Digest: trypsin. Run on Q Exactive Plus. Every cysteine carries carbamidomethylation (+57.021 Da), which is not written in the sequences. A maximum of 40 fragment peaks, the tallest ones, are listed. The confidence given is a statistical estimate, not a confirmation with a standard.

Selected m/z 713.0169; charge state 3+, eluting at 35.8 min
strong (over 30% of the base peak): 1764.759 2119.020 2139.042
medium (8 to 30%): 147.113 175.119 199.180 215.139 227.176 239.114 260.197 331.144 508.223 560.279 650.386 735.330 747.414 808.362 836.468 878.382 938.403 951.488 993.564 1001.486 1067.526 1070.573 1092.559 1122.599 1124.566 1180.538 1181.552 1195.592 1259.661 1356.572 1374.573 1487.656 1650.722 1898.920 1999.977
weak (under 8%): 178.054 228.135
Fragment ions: 1764.76: b14, 1259.66: y10, 1898.92: y15, 239.11: b2, 1122.60: y9, 1356.57: b11-H2O, 215.14: int. TI, 147.11: y1, 1999.98: y16, 1374.57: b11, 199.18: int. LL-CO, 1487.66: b12, 1650.72: b13, 993.56: y8, 260.20: y2, 227.18: int. LL, 878.38: b7, 650.39: y5, 508.22: b8++, 735.33: b12-H2O++, 228.14: int. NL
Suggested sequence: HTFSNYQHEETIYNLLK
Assignment confidence: 99%
Modifications: none; Theoretical neutral mass: 2136.0276 Da; Precursor mass error: +0.6 ppm; Matched intensity: 49%; Backbone bonds with an ion: 11 of 16; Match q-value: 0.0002; Order not fixed by the main ion series: F3-Q7, E10-T11